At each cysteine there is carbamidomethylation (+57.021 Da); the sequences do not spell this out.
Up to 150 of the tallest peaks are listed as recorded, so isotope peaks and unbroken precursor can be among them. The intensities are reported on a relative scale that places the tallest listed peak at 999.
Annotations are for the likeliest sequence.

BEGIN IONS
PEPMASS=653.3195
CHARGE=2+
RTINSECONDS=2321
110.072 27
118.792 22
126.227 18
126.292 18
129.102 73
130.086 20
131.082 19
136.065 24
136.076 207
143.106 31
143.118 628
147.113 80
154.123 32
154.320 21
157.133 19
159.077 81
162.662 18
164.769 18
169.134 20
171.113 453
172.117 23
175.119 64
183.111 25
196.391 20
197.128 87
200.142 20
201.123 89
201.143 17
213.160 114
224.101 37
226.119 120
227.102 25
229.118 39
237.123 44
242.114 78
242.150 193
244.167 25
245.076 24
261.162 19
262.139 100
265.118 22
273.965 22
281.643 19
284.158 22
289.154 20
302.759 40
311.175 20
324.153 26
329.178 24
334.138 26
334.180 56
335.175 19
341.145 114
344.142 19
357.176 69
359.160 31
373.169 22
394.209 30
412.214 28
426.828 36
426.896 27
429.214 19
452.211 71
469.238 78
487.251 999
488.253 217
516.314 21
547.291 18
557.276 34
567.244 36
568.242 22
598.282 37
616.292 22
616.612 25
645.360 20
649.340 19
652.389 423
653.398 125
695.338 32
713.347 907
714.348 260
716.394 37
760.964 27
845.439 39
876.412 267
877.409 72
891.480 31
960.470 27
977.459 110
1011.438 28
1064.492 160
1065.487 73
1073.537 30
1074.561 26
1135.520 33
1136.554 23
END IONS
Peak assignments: {"147.113": "y1", "262.139": "y2", "487.251": "y4", "616.292": "y5", "713.347": "y6", "357.176": "y6++", "876.412": "y7", "977.459": "y8", "1064.492": "y9", "1135.520": "y10", "171.113": "b2", "242.150": "b3", "129.102": "y1-H2O", "130.086": "y1-NH3", "373.169": "y3-NH3", "469.238": "y4-H2O", "598.282": "y5-H2O", "695.338": "y6-H2O", "311.175": "b4-H2O", "143.118": "a2", "131.082": "internal AS-CO", "159.077": "internal AS", "226.119": "internal PQ", "227.102": "internal PE", "237.123": "internal TY-CO", "265.118": "internal TY", "324.153": "internal PEP", "341.145": "internal PQD", "452.211": "internal PEPQ", "567.244": "internal PEPQD", "136.076": "Imm-Y", "172.117": "b2 isotope", "488.253": "y4 isotope", "568.242": "internal PEPQD isotope", "714.348": "y6 isotope", "877.409": "y7 isotope", "1065.487": "y9 isotope"}
Peptide call: GLASTYPEPQDK
Estimated confidence: 99%
PTMs: none
Molecular formula: C57H88N14O21
Theoretical neutral mass: 1304.6248 Da
Precursor error: -0.3 ppm
Matched intensity: 71%
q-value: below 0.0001
Neutral mass: 1304.624 Da

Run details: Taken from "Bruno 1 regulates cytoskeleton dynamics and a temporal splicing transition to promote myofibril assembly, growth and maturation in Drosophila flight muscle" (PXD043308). In terms of species, the sample is from Drosophila melanogaster. Sample conditions: material: flight muscle. The digesting enzyme was trypsin. Note that the data were acquired on Q Exactive HF with HCD fragmentation.